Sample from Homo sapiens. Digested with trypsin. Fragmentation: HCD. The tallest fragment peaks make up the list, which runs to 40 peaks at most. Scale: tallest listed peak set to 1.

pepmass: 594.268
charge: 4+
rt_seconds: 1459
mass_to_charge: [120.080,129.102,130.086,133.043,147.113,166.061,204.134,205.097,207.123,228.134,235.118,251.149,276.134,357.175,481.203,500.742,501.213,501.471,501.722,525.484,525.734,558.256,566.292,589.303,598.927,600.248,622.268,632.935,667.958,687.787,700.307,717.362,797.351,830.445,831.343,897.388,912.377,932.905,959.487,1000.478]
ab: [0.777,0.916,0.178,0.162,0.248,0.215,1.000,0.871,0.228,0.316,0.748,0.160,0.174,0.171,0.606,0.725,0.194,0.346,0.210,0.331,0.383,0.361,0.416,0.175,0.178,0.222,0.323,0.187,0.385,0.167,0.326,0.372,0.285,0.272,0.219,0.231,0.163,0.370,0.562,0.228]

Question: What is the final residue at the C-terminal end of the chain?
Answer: The residue is lysine (K).

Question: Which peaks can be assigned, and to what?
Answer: 204.134 is y2, 129.102 is y1-H2O, 205.097 is b2, 120.080 is imm F, 235.118 is int. PH, 500.742 is y10^2, 667.958 is y19^3, 525.734 is y20^4+i, 717.362 is y7, 932.905 is y18^2, 558.256 is y11^2, 525.484 is y20^4, 700.307 is y20^3, 622.268 is y18^3, 797.351 is b8, 147.113 is y1, 897.388 is y17^2, 207.123 is int. PH-CO, 1000.478 is y10, 130.086 is y1-NH3, 276.134 is b3, 687.787 is b13^2, 133.043 is imm C(cam)

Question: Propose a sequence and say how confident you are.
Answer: FGAPHASESC[Carbamidomethyl]SKN[Deamidated]GPERGGQDGK - firm